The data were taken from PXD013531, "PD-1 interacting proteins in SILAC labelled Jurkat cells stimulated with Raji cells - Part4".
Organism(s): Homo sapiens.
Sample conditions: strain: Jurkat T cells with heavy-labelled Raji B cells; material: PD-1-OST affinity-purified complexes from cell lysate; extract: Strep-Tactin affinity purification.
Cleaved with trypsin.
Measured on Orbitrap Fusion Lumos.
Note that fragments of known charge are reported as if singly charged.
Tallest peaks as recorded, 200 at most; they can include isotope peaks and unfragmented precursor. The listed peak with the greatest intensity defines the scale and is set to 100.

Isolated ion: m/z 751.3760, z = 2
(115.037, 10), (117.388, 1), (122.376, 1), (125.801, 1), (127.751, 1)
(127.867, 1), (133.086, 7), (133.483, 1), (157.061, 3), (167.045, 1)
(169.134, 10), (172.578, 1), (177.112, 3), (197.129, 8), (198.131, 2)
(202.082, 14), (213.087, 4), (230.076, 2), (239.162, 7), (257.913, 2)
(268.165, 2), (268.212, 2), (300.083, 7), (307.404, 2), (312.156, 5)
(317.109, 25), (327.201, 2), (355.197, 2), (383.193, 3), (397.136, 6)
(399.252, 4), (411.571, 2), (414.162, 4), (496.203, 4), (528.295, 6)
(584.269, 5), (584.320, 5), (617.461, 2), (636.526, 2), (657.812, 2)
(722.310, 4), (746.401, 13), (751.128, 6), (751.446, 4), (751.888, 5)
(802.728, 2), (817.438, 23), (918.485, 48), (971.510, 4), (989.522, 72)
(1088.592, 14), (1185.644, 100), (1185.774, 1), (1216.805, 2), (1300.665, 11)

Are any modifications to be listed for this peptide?
Affirmative: a heavy SILAC label on K14.

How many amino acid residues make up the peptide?
It contains 14 residues.

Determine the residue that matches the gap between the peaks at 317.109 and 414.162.
The spacing of 97.053 matches proline (P), whose residue mass is 97.053.

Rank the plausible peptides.
SNDPVATAFAEMLK[+8.0142]
Reliability: 99%

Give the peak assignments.
1185.644 y11, 989.522 y9, 918.485 y8, 317.109 b3, 817.438 y7, 202.082 b2, 1088.592 y10, 746.401 y6, 1300.665 y12, 169.134 internal PV-CO, 197.129 internal PV, 300.083 b3-NH3, 528.295 y4, 397.136 b4-NH3, 584.320 y11-H2O 2+, 312.156 internal DPV, 584.269 b6, 399.252 y3, 414.162 b4, 496.203 b5-NH3, 971.510 y9-H2O, 213.087 internal DP, 383.193 internal DPVA, 268.165 internal PVA, 198.131 internal PV isotope, 268.212 y2, 230.076 internal ND

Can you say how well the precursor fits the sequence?
Theoretical m/z = 751.3760, thus error = 0.0 ppm.

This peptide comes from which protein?
Tropomodulin-3 (TMOD3, Q9NYL9), residues 239 to 252.